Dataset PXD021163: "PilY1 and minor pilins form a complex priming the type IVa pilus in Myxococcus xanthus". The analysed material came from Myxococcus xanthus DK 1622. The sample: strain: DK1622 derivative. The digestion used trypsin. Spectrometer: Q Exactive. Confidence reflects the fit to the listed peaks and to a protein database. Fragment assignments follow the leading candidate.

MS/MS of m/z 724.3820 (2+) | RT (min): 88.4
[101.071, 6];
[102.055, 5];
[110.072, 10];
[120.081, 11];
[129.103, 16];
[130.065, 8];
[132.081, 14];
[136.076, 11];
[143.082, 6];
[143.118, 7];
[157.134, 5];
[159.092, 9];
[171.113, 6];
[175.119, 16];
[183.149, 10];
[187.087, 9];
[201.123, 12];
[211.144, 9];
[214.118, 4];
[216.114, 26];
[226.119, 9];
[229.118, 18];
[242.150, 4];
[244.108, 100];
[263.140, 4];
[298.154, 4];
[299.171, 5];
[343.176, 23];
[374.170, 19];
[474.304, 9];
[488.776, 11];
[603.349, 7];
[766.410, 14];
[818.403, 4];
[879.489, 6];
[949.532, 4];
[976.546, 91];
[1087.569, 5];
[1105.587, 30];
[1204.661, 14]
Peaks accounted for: 175.119 y1+ +R; 474.304 y4+ +SLV; 603.349 y5+ +E; 766.410 y6+ +Y; 879.489 y7+ +L; 976.546 y8+ +P; 488.776 y8++; 1105.587 y9+ +E; 1204.661 y10+ +V; 244.108 b2+ +GW; 343.176 b3+ +V; 1087.569 y9-H2O+; 216.114 a2+; 183.149 internal-PL-CO; 201.123 internal-SL; 211.144 internal-PL; 229.118 internal-VE; 102.055 imm(E); 136.076 imm(Y); 159.092 imm(W)
Interpretation: GWVEPLYESLVR - firm, 99%
Precursor error: -0.9 ppm
Matched intensity: 73%
Cleavages seen: 8 of 11
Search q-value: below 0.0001
Precursor neutral mass: 1446.749 Da
Residues the ladder does not order: G1-W2, S9-V11